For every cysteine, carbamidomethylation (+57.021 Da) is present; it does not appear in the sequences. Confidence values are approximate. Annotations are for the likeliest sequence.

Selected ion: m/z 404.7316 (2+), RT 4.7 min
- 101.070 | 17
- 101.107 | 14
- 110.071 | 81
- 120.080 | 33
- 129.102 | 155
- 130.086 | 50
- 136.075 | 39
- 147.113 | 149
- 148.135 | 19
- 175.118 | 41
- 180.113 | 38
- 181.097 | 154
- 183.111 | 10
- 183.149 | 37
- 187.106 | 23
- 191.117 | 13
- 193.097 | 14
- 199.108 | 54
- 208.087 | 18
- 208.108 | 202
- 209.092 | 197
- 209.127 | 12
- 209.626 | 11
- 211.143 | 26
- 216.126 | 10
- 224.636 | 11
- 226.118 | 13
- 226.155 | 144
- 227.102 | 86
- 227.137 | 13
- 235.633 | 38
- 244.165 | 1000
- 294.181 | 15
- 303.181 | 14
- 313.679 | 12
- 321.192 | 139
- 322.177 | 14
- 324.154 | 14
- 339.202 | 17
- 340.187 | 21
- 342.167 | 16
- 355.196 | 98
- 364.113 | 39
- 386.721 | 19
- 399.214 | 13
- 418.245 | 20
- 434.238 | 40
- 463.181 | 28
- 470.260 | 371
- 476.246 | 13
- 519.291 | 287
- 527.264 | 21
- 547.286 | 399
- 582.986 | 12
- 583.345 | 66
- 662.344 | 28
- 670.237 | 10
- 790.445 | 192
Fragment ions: 147.113 -> y1, 244.165 -> y2, 470.260 -> y4, 235.633 -> y4++, 583.345 -> y5, 226.118 -> b2, 339.202 -> b3, 662.344 -> b6, 129.102 -> y1-H2O, 130.086 -> y1-NH3, 226.155 -> y2-H2O, 227.137 -> y2-NH3, 355.196 -> y3-H2O, 208.108 -> b2-H2O, 209.092 -> b2-NH3, 321.192 -> b3-H2O, 322.177 -> b3-NH3, 418.245 -> b4-H2O, 547.286 -> b5-H2O, 101.070 -> a1, 183.149 -> PI-CO internal, 199.108 -> PE-CO internal, 211.143 -> PI internal, 227.102 -> PE internal, 324.154 -> PEP internal, 340.187 -> IPE internal, 101.107 -> K immonium
Possible peptides:
#1 QPIPEPK (fairly high)
Mass error: -0.5 ppm
Explained intensity: 73%
Backbone bonds with an ion: 4 of 6
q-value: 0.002

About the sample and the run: Proteins were subjected to digestion with trypsin. Acquired on Orbitrap Fusion Lumos.